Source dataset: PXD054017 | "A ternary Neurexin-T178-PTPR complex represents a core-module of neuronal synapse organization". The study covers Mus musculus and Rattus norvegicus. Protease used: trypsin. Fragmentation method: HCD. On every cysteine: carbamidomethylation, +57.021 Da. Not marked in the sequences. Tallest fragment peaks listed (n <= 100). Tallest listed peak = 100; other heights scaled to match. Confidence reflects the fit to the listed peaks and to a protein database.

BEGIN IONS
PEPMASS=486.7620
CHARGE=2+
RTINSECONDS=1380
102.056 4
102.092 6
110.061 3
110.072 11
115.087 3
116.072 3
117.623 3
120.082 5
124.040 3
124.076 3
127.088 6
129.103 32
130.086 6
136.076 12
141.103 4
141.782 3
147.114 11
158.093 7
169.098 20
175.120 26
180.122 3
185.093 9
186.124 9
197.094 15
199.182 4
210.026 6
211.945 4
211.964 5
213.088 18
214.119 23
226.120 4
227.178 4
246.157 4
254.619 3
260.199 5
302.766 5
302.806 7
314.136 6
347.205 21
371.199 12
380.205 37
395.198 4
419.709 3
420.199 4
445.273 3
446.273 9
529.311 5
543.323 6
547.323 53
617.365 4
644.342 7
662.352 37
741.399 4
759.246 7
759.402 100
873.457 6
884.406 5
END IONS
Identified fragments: 158.09 (y1-NH3), 175.12 (y1), 185.09 (internal-PD-CO), 186.12 (a2), 197.09 (b2-NH3), 213.09 (internal-PD), 214.12 (b2), 246.16 (y2), 314.14 (internal-PDT), 347.21 (y3), 371.20 (y7-H2O 2+), 380.21 (y7 2+), 446.27 (y4), 529.31 (y5-H2O), 547.32 (y5), 644.34 (y6-H2O), 662.35 (y6), 741.40 (y7-H2O), 759.40 (y7)
Top hit: VNPDTVTAR 99%
Elemental formula: C40H69N13O15 | Cleavages seen: 7 of 8 | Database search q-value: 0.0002